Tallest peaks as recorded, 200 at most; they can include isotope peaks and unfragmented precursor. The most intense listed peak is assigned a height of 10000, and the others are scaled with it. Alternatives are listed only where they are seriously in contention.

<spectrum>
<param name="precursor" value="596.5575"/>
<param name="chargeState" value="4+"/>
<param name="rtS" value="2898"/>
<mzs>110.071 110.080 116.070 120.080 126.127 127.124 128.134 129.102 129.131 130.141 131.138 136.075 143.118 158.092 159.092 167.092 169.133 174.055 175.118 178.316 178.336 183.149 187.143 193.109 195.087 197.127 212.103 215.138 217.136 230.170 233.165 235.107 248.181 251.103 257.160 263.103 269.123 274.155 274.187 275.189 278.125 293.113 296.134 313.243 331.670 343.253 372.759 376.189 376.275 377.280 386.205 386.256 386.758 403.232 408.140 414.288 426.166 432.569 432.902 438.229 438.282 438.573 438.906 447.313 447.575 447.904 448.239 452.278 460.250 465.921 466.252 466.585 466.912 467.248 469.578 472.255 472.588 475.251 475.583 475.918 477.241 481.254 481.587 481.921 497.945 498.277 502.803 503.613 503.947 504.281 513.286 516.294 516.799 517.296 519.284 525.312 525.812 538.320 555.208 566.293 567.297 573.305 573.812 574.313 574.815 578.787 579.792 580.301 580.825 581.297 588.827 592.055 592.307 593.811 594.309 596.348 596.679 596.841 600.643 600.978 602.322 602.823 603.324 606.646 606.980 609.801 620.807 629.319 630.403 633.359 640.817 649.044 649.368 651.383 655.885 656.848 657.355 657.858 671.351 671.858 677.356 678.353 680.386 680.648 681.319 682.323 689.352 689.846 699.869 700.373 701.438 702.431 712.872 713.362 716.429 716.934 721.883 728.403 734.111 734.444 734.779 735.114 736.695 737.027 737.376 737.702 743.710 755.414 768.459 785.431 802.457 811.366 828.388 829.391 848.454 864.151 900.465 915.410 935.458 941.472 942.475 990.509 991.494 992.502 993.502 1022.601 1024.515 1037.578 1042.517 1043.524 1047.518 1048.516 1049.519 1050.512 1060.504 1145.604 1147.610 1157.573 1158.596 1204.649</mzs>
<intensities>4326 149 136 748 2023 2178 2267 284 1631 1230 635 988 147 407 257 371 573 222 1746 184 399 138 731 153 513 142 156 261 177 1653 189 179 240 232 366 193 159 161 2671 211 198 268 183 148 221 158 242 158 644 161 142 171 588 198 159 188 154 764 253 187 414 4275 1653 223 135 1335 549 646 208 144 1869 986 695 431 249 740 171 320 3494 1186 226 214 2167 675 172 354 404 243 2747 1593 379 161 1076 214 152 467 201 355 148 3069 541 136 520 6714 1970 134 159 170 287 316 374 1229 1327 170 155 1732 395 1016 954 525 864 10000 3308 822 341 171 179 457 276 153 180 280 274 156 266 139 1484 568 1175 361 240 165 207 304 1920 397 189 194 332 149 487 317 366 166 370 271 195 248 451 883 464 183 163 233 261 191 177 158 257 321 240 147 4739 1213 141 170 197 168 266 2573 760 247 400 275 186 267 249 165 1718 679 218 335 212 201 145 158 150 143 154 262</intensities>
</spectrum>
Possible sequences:
1) [TMT6plex]-GK[TMT6plex]QMEDGHTLFDYEVR (confidence 99%)
Mods: a TMT 6/10/11-plex tag on the N-terminus and a TMT 6/10/11-plex tag on K2 | Elemental formula: C99[13C]8H165N25[15N]2O32S | Calculated mass: 2382.2044 Da | Error: -1.5 ppm | Matched intensity: 59% | Taxon: Homo sapiens | Measured neutral mass: 2382.201 Da | Order not fixed by the main ion series: G1-Q3
Peak identities:
mz,ion
110.071,imm H
120.080,imm F
126.127,tag reporter
127.124,tag reporter
128.134,tag reporter
129.131,tag reporter
130.141,tag reporter
131.138,tag reporter
136.075,imm Y
158.092,y(1)-NH3
167.092,internal GH-CO
175.118,y(1)
187.143,internal TL-CO
195.087,internal GH
197.127,internal TL-H2O
215.138,internal TL
230.170,cleaved tag
235.107,internal FD-CO
257.160,y(2)-NH3
263.103,internal FD
274.187,y(2)
275.189,y(2) isotope
278.125,internal GHT-H2O
293.113,internal YE
296.134,internal GHT
376.189,internal LFD
386.205,y(3)-NH3
386.758,b(3)²⁺
403.232,y(3)
408.140,internal DYE
426.166,internal FDY
447.904,b(8)³⁺
448.239,b(8)³⁺ isotope
452.278,b(4)²⁺
481.587,b(9)³⁺
481.921,b(9)³⁺ isotope
516.799,b(5)²⁺
517.296,b(5)²⁺ isotope
519.284,b(10)³⁺
555.208,internal FDYE
566.293,y(4)
567.297,y(4) isotope
574.313,b(6)²⁺
574.815,b(6)²⁺ isotope
592.055,parent-H2O⁴⁺
592.307,parent-NH3⁴⁺
602.823,b(7)²⁺
603.324,b(7)²⁺ isotope
606.646,b(12)³⁺
606.980,b(12)³⁺ isotope
609.801,y(10)-H2O²⁺
671.351,b(8)²⁺
671.858,b(8)²⁺ isotope
681.319,y(5)
682.323,y(5) isotope
712.872,b(9)-H2O²⁺
713.362,b(9)-NH3²⁺
721.883,b(9)²⁺
811.366,y(6)-NH3
828.388,y(6)
829.391,y(6) isotope
900.465,b(12)-H2O²⁺
941.472,y(7)
942.475,y(7) isotope
1024.515,y(8)-H2O
1042.517,y(8)
1043.524,y(8) isotope
1147.610,b(6)
1204.649,b(7)

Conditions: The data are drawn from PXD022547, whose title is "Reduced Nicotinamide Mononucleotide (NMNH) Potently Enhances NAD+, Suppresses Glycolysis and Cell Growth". Sample species: Homo sapiens. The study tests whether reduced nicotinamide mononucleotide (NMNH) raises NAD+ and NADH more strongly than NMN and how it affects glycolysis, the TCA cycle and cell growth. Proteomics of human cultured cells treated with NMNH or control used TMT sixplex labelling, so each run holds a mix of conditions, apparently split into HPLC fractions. Sample details: material: cultured cells. Cleaved with trypsin. Instrument used: Orbitrap Fusion Lumos. Fragmentation used: HCD.